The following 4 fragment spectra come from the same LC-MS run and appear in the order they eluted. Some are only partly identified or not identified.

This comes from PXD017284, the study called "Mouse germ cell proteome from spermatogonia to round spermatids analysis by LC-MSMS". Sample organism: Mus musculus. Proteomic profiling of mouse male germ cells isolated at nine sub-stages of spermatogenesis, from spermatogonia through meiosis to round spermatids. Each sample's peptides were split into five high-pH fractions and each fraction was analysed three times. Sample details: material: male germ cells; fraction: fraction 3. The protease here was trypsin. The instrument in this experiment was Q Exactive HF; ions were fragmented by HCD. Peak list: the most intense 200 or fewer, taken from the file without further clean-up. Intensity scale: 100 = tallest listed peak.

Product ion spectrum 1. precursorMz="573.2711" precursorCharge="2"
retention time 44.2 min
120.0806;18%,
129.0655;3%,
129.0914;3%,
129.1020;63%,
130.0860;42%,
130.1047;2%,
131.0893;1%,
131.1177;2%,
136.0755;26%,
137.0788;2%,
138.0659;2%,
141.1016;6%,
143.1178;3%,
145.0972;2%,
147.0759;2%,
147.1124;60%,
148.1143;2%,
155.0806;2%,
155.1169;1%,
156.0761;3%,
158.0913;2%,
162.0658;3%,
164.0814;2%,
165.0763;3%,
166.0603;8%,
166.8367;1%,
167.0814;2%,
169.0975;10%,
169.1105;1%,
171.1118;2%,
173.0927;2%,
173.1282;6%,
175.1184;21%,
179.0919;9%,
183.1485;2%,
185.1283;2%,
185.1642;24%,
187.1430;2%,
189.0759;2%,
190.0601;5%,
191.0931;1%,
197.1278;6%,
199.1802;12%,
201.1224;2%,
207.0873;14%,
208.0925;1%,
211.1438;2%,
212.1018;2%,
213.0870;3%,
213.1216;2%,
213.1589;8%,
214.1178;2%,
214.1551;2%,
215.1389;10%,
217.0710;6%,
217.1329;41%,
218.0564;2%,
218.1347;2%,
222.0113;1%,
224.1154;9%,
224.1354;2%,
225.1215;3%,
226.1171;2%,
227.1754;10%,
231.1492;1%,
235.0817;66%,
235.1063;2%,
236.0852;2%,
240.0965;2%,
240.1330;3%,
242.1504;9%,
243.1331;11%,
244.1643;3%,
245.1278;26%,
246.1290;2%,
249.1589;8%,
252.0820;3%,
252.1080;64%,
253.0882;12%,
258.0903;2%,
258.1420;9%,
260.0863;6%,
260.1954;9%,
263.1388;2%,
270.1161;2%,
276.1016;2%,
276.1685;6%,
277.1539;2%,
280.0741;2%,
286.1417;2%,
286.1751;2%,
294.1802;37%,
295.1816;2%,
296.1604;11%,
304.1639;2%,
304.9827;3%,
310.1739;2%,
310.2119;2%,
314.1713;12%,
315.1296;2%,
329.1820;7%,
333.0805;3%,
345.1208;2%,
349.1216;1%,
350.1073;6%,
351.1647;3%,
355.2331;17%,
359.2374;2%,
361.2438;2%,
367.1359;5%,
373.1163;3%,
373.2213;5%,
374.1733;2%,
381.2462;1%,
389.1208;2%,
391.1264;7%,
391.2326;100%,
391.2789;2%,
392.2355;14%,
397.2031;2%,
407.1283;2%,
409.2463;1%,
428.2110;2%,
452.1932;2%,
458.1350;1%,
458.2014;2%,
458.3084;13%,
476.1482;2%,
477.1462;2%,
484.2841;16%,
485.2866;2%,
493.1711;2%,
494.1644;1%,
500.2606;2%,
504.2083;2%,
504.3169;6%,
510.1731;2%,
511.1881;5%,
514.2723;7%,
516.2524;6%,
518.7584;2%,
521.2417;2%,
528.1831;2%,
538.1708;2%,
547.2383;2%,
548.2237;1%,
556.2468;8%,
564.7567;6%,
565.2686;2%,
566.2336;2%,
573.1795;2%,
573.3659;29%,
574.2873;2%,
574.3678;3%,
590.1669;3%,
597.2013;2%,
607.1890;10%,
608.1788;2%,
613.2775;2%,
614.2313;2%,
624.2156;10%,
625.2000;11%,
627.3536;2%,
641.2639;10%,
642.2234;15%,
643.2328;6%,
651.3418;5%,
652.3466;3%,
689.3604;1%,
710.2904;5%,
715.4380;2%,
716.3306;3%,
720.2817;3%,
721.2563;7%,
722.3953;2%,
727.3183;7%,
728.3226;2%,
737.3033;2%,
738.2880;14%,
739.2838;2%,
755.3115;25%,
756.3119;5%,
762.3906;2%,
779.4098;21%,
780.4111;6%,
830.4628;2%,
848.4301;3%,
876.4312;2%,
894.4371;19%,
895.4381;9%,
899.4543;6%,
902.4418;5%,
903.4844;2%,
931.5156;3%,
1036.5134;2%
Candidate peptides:
1. NHN[Deamidated]GSMLPFK, 0.99
Mass error: -5.1 ppm
Share of listed intensity explained: 56%
Backbone bonds with an ion: 9 of 9
What each peak is: [(147.1124, "y1"), (294.1802, "y2"), (391.2326, "y3"), (504.3169, "y4"), (722.3953, "y6"), (779.4098, "y7"), (894.4371, "y8"), (516.2524, "y9²⁺"), (252.1080, "b2"), (367.1359, "b3"), (511.1881, "b5"), (642.2234, "b6"), (755.3115, "b7"), (129.1020, "y1-H2O"), (130.0860, "y1-NH3"), (276.1685, "y2-H2O"), (277.1539, "y2-NH3"), (373.2213, "y3-H2O"), (762.3906, "y7-NH3"), (876.4312, "y8-H2O"), (235.0817, "b2-NH3"), (349.1216, "b3-H2O"), (350.1073, "b3-NH3"), (407.1283, "b4-NH3"), (494.1644, "b5-NH3"), (624.2156, "b6-H2O"), (625.2000, "b6-NH3"), (737.3033, "b7-H2O"), (738.2880, "b7-NH3"), (224.1154, "a2"), (614.2313, "a6"), (727.3183, "a7"), (564.7567, "precursor-NH3²⁺"), (183.1485, "internal LP-CO"), (211.1438, "internal LP"), (217.1329, "internal PF-CO"), (245.1278, "internal PF"), (258.0903, "internal GSM-H2O"), (260.0863, "internal N[Deamidated]GS"), (276.1016, "internal GSM"), (391.1264, "internal N[Deamidated]GSM"), (120.0806, "imm. F"), (130.1047, "y1-H2O 13C"), (131.0893, "y1-NH3 13C"), (148.1143, "y1 13C"), (218.1347, "internal PF-CO 13C"), (225.1215, "a2 13C"), (236.0852, "b2-NH3 13C"), (246.1290, "internal PF 13C"), (295.1816, "y2 13C"), (392.2355, "y3 13C"), (643.2328, "b6 13C"), (728.3226, "a7 13C"), (756.3119, "b7 13C"), (780.4111, "y7 13C"), (895.4381, "y8 13C")]

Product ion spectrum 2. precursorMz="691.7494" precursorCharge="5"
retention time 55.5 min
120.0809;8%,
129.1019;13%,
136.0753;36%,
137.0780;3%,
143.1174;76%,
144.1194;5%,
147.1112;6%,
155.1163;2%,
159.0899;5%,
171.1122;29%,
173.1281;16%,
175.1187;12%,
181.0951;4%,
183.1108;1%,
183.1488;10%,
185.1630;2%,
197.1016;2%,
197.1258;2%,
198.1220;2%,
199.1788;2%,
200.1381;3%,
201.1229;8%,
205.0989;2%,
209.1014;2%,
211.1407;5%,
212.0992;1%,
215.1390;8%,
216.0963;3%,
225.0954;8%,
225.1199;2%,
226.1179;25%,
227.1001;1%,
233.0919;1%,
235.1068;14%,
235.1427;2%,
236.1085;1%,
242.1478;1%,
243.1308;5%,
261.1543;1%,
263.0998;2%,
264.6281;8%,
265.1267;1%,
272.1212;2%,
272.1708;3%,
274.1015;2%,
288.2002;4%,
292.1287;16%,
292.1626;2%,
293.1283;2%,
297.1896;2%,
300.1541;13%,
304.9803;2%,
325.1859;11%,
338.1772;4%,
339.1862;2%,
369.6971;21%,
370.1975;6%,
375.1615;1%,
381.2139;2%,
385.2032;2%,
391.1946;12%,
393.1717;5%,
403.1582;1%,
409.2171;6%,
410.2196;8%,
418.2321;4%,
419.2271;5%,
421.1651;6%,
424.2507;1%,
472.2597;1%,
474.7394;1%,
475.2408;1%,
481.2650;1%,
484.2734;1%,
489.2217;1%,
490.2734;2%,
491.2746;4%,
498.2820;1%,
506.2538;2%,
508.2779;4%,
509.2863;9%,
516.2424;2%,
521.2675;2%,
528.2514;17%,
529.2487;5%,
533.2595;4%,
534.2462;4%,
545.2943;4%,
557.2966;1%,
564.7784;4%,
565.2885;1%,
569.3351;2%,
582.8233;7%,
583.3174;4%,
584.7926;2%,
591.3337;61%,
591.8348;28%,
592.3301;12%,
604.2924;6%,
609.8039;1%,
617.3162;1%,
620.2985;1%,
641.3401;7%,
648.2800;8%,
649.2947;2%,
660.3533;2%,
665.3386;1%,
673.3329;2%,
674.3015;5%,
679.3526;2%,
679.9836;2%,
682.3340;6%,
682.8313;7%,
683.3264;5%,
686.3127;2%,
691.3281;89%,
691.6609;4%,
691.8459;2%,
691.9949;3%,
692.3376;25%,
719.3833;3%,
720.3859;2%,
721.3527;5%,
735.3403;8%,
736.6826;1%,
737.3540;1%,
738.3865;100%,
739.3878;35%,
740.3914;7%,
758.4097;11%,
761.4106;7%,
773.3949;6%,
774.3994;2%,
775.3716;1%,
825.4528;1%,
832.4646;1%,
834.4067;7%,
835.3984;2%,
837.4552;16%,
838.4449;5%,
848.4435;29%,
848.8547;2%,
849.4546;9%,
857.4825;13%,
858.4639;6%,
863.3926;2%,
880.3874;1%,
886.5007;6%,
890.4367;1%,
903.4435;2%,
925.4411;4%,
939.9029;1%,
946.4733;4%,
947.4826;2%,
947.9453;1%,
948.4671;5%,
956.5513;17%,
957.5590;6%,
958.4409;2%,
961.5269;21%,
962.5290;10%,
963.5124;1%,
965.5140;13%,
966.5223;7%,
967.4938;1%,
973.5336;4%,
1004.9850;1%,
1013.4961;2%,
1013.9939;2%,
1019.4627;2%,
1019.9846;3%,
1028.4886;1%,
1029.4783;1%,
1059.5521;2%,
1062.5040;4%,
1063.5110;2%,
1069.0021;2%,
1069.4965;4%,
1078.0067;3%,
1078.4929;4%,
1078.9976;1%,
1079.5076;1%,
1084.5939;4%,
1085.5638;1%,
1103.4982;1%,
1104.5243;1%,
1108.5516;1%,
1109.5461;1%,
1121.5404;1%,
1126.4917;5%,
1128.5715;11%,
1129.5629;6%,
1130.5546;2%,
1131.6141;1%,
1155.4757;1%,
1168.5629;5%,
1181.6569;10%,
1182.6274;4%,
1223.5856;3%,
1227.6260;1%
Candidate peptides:
1. GIELAVRPHSAPEYKDETMTVYQVPIHSER selected as M+2, 0.90
Share of listed intensity explained: 39%
Backbone bonds with an ion: 14 of 29
What each peak is: [(175.1187, "y1"), (391.1946, "y3"), (528.2514, "y4"), (264.6281, "y4²⁺"), (641.3401, "y5"), (738.3865, "y6"), (369.6971, "y6²⁺"), (837.4552, "y7"), (419.2271, "y7²⁺"), (965.5140, "y8"), (1128.5715, "y9"), (171.1122, "b2"), (300.1541, "b3"), (484.2734, "b5"), (325.1859, "b9³⁺"), (1131.6141, "b11"), (665.3386, "b18³⁺"), (721.3527, "y6-NH3"), (143.1174, "a2"), (173.1281, "internal TV-CO"), (183.1108, "internal TV-H2O"), (197.1016, "internal HS-CO"), (197.1258, "internal VP"), (201.1229, "internal TV"), (215.1390, "internal IE-CO"), (225.0954, "internal HS"), (227.1001, "internal PE"), (243.1308, "internal IE"), (292.1287, "internal YQ"), (292.1626, "internal YK"), (136.0753, "imm. Y"), (137.0780, "imm. Y 13C"), (144.1194, "a2 13C"), (265.1267, "y4²⁺ 13C"), (370.1975, "y6²⁺ 13C"), (739.3878, "y6 13C"), (740.3914, "y6 13C2"), (966.5223, "y8 13C")]

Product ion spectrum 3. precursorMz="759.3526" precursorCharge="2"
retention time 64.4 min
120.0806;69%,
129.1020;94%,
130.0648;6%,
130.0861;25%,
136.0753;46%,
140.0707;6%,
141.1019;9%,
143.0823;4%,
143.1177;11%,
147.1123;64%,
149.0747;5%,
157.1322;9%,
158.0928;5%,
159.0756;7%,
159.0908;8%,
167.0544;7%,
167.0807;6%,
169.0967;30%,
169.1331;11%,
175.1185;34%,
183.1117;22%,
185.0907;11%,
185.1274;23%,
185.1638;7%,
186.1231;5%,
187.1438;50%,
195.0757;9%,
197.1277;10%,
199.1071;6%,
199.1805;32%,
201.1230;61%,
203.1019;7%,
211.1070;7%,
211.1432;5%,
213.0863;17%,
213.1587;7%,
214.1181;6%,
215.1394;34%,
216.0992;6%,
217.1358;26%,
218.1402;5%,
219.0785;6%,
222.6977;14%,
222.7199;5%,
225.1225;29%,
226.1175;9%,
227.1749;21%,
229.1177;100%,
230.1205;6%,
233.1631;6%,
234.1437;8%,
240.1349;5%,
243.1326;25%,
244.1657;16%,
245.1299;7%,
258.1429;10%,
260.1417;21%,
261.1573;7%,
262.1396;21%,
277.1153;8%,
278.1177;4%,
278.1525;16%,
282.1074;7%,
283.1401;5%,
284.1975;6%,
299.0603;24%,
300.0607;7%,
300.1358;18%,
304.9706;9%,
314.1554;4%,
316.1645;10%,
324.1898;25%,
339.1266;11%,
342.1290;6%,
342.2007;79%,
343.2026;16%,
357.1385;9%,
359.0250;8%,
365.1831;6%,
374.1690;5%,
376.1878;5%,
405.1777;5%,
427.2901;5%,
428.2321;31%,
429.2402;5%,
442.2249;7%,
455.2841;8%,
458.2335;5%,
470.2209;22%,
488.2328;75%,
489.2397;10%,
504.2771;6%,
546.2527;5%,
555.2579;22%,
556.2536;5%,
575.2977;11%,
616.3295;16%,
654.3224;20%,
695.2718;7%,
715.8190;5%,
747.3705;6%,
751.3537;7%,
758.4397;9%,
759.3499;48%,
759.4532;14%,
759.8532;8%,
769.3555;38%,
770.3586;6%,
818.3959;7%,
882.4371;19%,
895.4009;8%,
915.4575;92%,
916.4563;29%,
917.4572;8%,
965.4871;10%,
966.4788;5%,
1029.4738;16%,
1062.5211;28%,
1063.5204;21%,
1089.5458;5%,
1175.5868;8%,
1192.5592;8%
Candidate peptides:
1. ETSGLM[Oxidation]LDVGGYMK selected as M+1, 0.99
Share of listed intensity explained: 26%
Backbone bonds with an ion: 7 of 13
What each peak is: [(147.1123, "y1"), (278.1525, "y2"), (555.2579, "y5"), (654.3224, "y6"), (769.3555, "y7"), (882.4371, "y8"), (1029.4738, "y9"), (488.2328, "b5"), (129.1020, "y1-H2O"), (130.0861, "y1-NH3"), (260.1417, "y2-H2O"), (213.0863, "b2-H2O"), (357.1385, "b4-H2O"), (470.2209, "b5-H2O"), (203.1019, "a2"), (214.1181, "internal VGG"), (240.1349, "internal SGL-H2O"), (258.1429, "internal SGL"), (405.1777, "internal SGLM[Oxidation]"), (489.2397, "internal LM[Oxidation]LD"), (136.0753, "imm. Y"), (770.3586, "y7 13C")]

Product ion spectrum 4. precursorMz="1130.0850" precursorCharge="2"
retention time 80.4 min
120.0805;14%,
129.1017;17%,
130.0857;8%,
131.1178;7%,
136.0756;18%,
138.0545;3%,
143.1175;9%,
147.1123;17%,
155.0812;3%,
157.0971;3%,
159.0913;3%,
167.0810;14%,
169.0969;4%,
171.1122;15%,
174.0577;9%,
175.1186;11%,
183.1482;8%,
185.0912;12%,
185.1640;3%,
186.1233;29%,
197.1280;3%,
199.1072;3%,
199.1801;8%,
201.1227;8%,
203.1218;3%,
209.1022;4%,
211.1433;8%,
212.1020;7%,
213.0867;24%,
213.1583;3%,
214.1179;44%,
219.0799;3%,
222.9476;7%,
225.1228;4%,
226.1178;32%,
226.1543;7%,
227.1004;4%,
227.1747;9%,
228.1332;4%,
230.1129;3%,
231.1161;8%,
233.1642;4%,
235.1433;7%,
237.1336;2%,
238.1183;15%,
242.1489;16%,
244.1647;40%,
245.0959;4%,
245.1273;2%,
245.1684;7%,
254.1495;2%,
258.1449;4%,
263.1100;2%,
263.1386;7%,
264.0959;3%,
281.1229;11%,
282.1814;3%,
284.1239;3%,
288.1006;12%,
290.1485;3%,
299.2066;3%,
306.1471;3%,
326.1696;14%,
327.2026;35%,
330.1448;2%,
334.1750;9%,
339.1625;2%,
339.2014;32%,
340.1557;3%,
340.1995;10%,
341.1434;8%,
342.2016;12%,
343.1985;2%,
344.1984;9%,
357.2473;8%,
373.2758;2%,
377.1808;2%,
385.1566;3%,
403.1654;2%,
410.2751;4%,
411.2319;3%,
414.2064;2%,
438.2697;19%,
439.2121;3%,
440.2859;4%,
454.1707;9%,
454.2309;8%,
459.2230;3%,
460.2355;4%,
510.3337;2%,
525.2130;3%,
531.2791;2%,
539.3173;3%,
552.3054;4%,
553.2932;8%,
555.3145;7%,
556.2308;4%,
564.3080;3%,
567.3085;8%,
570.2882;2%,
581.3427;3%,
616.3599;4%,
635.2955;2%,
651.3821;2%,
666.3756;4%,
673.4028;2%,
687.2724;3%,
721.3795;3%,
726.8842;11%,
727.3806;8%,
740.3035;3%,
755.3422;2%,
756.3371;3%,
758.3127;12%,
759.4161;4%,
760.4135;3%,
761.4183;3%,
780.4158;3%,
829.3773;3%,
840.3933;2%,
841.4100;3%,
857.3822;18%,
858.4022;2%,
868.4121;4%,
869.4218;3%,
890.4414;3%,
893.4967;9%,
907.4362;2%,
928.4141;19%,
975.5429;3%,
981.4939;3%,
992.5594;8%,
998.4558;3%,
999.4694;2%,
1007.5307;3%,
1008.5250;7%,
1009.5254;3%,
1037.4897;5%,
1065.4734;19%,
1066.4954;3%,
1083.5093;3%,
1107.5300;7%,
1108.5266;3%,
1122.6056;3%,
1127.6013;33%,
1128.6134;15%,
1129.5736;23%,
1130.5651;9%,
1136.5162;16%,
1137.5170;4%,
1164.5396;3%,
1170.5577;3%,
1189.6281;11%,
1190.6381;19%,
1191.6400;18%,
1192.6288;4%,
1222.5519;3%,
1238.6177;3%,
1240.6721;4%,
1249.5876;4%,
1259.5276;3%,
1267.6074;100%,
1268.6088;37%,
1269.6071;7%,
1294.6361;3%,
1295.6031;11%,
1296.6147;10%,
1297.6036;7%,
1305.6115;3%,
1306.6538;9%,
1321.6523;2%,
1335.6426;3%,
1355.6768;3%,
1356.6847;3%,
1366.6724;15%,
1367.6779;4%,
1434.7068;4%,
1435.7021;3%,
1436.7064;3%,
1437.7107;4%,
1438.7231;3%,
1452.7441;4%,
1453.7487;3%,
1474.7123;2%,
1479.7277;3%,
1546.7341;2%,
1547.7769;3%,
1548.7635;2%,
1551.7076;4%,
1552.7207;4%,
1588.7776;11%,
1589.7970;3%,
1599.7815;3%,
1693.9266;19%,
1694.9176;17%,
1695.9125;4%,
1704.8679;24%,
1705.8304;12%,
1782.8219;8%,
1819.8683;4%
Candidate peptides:
1. NVLLDPQLVPGGGASEMAVAHAL, 0.75
What each peak is: [(340.1995, "y3"), (411.2319, "y4"), (581.3427, "y6"), (841.4100, "y8"), (1170.5577, "y13"), (1267.6074, "y14"), (1366.6724, "y15"), (1704.8679, "y18"), (1819.8683, "y19"), (214.1179, "b2"), (327.2026, "b3"), (440.2859, "b4"), (555.3145, "b5"), (780.4158, "b7"), (893.4967, "b8"), (992.5594, "b9"), (1547.7769, "b16"), (981.4939, "y10-H2O"), (1249.5876, "y14-H2O"), (975.5429, "b9-NH3"), (186.1233, "a2"), (299.2066, "a3"), (212.1020, "internal PGG"), (242.1489, "internal AVA"), (254.1495, "internal VPG"), (326.1696, "internal LDP"), (339.2014, "internal PQL"), (341.1434, "internal DPQ"), (342.2016, "internal LLD"), (438.2697, "internal PQLV"), (454.2309, "internal LDPQ"), (1268.6088, "y14 13C"), (1269.6071, "y14 13C2"), (1367.6779, "y15 13C")]